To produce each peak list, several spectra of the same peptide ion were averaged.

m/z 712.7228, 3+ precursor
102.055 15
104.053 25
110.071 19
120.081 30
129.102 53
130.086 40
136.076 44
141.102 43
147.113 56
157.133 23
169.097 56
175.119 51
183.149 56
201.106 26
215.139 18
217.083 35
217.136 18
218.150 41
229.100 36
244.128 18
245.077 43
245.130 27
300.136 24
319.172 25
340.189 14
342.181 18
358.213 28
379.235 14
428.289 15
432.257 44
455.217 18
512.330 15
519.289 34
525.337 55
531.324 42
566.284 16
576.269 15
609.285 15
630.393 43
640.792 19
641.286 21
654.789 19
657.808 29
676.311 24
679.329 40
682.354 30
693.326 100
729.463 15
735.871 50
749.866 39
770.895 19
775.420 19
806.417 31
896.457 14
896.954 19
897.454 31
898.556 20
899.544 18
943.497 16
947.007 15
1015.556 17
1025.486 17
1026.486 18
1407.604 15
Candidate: APMILALANPEPEILPPLAK with a potassium ion in place of a proton (+37.956 Da); the site is not settled
Confidence: fairly high
Protein match: NADP-dependent malic enzyme (maeB, P76558)
Peak identities:
102.055 15 immonium E
104.053 25 immonium M
110.071 19 ?
120.081 30 ?
129.102 53 y1-H2O
130.086 40 y1-NH3
136.076 44 ?
141.102 43 a2
147.113 56 y1
157.133 23 ?
169.097 56 b2
175.119 51 ?
183.149 56 ?
201.106 26 ?
215.139 18 ?
217.083 35 ?
217.136 18 ?
218.150 41 y2
229.100 36 ?
244.128 18 ?
245.077 43 ?
245.130 27 ?
300.136 24 b3
319.172 25 ?
340.189 14 ?
342.181 18 int PMI
358.213 28 int MIL
379.235 14 int PPLA
428.289 15 y4
432.257 44 ?
455.217 18 ?
512.330 15 ?
519.289 34 ?
525.337 55 y5
531.324 42 ?
566.284 16 ?
576.269 15 ?
609.285 15 ?
630.393 43 ?
640.792 19 ?
641.286 21 ?
654.789 19 ?
657.808 29 ?
676.311 24 ?
679.329 40 ?
682.354 30 ?
693.326 100 ?
729.463 15 ?
735.871 50 ?
749.866 39 ?
770.895 19 ?
775.420 19 ?
806.417 31 ?
896.457 14 ?
896.954 19 ?
897.454 31 ?
898.556 20 ?
899.544 18 ?
943.497 16 ?
947.007 15 ?
1015.556 17 y9
1025.486 17 ?
1026.486 18 ?
1407.604 15 ?

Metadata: Sample from Escherichia coli. Which fragmentation method? HCD.